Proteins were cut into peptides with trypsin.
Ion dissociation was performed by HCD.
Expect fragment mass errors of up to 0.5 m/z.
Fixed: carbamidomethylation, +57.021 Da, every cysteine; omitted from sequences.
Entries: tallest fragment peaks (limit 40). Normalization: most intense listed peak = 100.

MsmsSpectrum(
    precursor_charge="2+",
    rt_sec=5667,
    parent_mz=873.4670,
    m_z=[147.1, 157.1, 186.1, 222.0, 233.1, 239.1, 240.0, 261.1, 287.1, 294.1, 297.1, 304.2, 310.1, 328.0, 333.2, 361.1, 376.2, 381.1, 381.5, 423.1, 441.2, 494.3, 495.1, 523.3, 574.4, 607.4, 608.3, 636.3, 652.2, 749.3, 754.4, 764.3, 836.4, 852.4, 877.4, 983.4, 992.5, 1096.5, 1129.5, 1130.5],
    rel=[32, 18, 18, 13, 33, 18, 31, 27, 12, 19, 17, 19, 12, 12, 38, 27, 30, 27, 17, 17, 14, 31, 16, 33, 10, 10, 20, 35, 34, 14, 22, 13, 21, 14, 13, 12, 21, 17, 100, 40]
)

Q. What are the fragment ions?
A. y1 +K 147.1; y2 +F 294.1; y3 +S 381.1; y4 +L 494.3; y5 +L 607.4; y6 +F 754.4; y9 +PYD 1129.5; b1 +[+43.0058]-L 157.1; b2 +F 304.2; b3 +G 361.1; b7 877.4; b8 +D 992.5; y7-NH3 852.4; b2-NH3 287.1; a3 333.2; y9 13C 1130.5

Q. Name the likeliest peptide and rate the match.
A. [+43.0058]-LFGQKPYDFLLSFK
Conf.: 0.90